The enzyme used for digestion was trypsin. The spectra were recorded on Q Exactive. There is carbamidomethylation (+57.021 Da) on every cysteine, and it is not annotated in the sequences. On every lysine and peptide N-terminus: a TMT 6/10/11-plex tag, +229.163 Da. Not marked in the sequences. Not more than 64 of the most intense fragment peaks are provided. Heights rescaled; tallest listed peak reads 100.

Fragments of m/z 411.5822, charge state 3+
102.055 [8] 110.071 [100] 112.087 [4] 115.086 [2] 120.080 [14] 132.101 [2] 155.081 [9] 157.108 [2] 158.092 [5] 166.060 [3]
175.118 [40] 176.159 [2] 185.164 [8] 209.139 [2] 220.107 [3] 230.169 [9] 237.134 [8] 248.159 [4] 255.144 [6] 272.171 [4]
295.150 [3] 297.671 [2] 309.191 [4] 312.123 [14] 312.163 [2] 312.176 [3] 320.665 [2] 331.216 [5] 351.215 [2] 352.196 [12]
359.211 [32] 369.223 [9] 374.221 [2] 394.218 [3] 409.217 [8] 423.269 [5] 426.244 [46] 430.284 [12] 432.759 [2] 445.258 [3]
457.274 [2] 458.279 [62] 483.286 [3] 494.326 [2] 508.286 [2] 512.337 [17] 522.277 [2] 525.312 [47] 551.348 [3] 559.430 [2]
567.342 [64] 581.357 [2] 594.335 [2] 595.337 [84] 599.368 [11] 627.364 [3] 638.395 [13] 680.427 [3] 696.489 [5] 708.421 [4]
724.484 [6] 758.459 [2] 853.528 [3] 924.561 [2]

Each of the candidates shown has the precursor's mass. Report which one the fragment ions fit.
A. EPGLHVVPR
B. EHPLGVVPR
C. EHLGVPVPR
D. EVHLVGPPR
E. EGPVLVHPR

Candidate D, EVHLVGPPR. Number of matched b and y ions: 3 for A, 3 for B, 3 for C, 11 for D and 3 for E.

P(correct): 99%
Peaks accounted for: 102.055 Imm-E, 110.071 Imm-H, 112.087 Imm-R-NH3, 155.081 internal GP, 157.108 y1-H2O, 158.092 y1-NH3, 175.118 y1, 209.139 internal VH-CO, 230.169 tag ion, 237.134 internal VH, 255.144 y2-NH3, 272.171 y2, 331.216 a1, 351.215 y3-H2O, 352.196 y3-NH3, 359.211 b1, 369.223 y3, 409.217 y4-NH3, 426.244 y4, 430.284 a2, 432.759 b6 2+, 458.279 b2, 508.286 y5-NH3, 525.312 y5, 567.342 a3, 595.337 b3, 638.395 y6, 680.427 a4, 708.421 b4